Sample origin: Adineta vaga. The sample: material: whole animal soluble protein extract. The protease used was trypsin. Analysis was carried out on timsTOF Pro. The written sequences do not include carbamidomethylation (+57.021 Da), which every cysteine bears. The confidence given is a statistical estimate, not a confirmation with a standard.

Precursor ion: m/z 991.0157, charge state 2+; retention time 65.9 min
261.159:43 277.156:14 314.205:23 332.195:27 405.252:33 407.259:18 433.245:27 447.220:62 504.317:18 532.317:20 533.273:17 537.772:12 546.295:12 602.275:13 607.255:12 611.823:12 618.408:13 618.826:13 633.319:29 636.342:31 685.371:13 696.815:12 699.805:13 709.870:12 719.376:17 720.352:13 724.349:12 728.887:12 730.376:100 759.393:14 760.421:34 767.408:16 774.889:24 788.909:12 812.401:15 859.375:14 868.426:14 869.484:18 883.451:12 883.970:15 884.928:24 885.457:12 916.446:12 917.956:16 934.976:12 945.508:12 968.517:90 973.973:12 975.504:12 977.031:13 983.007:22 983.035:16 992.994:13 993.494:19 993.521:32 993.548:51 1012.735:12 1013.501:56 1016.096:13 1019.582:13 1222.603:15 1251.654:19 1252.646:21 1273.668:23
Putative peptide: not identified
Precursor neutral mass: 1980.017 Da